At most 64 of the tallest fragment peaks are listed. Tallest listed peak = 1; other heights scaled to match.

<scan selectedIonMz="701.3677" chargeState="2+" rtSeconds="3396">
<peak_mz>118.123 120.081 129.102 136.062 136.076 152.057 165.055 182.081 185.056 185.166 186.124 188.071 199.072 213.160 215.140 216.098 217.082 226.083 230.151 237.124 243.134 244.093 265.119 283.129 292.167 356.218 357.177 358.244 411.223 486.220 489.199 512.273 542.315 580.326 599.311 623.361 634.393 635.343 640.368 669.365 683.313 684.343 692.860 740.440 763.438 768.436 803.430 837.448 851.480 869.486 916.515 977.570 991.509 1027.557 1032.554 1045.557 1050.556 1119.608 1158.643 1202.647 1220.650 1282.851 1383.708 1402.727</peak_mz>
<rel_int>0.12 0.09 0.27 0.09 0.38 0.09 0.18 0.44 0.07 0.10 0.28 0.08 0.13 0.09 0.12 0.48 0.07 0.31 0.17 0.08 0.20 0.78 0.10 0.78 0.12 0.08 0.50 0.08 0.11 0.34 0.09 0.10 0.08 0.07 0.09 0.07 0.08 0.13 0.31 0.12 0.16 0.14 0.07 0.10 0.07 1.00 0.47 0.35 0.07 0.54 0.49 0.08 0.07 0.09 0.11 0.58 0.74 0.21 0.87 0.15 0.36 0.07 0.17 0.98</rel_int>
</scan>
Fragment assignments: 136.08 imm Y; 182.08 y_1; 215.14 int EL-CO; 216.10 a_2; 226.08 b_2-H2O; 230.15 int KT; 243.13 int EL; 244.09 b_2; 265.12 y_2-H2O; 283.13 y_2; 292.17 int YK; 356.22 int LEL; 357.18 b_3; 358.24 int KTK; 411.22 y_3; 486.22 b_4; 512.27 y_4; 635.34 y_10-H2O++; 640.37 y_5; 692.86 precursor-NH3++; 803.43 y_6; 916.52 y_7; 991.51 b_8; 1045.56 y_8; 1119.61 b_9; 1158.64 y_9; 1202.65 b_10-H2O; 1220.65 b_10
Match: NELELYKTKTY
Estimated confidence: near certain, 99%
Mods: none
Formula: C64H100N14O21
Monoisotopic mass: 1400.7187 Da
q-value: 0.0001
Source protein: Solute carrier family 12 member 2 (SLC12A2, P55011)
Protein's organism: Homo sapiens
Observed mass: 1400.721 Da

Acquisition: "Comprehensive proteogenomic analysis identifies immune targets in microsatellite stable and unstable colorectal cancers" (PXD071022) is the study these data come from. Source species: Homo sapiens. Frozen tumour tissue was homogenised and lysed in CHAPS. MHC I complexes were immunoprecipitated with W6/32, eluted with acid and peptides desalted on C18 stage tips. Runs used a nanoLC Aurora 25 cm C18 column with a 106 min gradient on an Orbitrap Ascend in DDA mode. The sample: material: primary tumor tissue (sigmoid colon); clinical group: colon adenocarcinoma; extract: HLA class I peptides (W6/32 immunoprecipitation). Proteolytic digestion was not part of the sample preparation. Instrument of acquisition: Orbitrap Ascend.